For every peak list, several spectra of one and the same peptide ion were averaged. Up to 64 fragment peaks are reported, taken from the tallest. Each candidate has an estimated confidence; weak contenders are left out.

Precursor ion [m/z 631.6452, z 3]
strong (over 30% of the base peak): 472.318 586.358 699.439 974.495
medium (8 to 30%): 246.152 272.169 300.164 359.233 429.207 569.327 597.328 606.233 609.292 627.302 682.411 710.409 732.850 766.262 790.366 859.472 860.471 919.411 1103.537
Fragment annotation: y2 (246.152) | a2 (272.169) | b2 (300.164) | y3 (359.233) | b3 (429.207) | y4 (472.318) | y5-NH3 (569.327) | y5 (586.358) | PTYED internal (606.233) | b5-H2O (609.292) | b5 (627.302) | y6-NH3 (682.411) | y6 (699.439) | y12^2 (732.850) | PTYEDC[Carbamidomethyl] internal (766.262) | b6 (790.366) | y7 (859.472) | y7 13C (860.471) | b7 (919.411) | y8 (974.495) | y9 (1103.537)
Best candidate: LWEPTYEDC[Carbamidomethyl]LNLIAR (99%)
Mods: carbamidomethylation on C9; Theoretical neutral mass: 1891.9138 Da; Intensity explained: 95%; Bonds covered: 11 of 14; Order not fixed by the main ion series: L1-W2, P4-T5, A14-R15

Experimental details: The specimen is from Zea mays. Method used for fragmentation: CID.